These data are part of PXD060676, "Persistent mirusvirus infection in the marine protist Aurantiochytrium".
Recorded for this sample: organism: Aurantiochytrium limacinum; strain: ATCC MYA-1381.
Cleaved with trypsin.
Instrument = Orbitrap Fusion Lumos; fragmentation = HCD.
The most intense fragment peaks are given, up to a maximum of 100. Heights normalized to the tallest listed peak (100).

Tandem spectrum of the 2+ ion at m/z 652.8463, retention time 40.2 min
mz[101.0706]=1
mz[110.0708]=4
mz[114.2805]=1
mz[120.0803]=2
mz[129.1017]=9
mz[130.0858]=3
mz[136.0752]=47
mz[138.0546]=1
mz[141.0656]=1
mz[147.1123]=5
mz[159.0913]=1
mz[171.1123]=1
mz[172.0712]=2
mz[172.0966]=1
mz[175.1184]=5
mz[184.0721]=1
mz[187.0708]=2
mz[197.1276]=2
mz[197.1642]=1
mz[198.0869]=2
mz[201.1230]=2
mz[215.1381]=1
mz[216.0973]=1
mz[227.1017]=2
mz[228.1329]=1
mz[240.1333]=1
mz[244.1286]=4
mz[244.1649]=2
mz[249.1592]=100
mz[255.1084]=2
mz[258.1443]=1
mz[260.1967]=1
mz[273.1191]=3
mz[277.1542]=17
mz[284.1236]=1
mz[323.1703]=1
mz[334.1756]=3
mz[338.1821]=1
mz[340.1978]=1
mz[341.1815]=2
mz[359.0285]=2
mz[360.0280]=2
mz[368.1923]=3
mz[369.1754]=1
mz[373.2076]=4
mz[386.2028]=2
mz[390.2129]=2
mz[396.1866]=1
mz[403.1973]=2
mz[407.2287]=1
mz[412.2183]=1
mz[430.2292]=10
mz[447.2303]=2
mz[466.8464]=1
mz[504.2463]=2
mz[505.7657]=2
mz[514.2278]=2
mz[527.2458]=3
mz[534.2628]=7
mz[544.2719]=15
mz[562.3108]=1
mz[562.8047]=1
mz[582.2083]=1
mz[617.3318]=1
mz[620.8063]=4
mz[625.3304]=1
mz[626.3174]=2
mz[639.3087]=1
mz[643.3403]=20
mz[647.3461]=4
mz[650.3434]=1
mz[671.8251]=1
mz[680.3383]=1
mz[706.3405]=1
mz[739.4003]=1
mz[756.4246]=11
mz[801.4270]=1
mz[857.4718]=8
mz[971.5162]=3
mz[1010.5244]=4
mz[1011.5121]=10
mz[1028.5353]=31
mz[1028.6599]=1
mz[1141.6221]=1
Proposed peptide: YIGNTIVNGPEK
Assignment confidence: 99%
Modifications: none; Monoisotopic mass: 1303.6772 Da; Error: +0.6 ppm; Intensity explained: 78%; Bond coverage: 10 of 11; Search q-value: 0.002; Observed mass: 1303.678 Da; Residues the ladder does not order: P10-E11
Marked peaks: 249.1592 a2 | 136.0752 immonium Y | 1028.5353 y10 | 643.3403 y6 | 277.1542 b2 | 544.2719 y5 | 756.4246 y7 | 430.2292 y4 | 129.1017 y1-18 | 857.4718 y8 | 147.1123 y1 | 373.2076 y3 | 1010.5244 y10-18 | 334.1756 b3 | 273.1191 int(GNT) | 971.5162 y9 | 368.1923 int(VNGP) | 130.0858 y1-17 | 527.2458 y5-17 | 626.3174 y6-17 | 255.1084 int(GNT-18) | 386.2028 int(IGNT) | 227.1017 int(PE) | 197.1276 int(TI-18) | 198.0869 int(NT-18) | 172.0712 int(GN) | 505.7657 y10-18(2+) | 1141.6221 y11 | 216.0973 int(NT) | 284.1236 int(GPE) | 171.1123 int(IG) | 258.1443 y2-18 | 562.3108 y11-18(2+) | 562.8047 y11-17(2+) | 215.1381 int(TI) | 739.4003 y7-17 | 412.2183 y4-18 | 625.3304 y6-18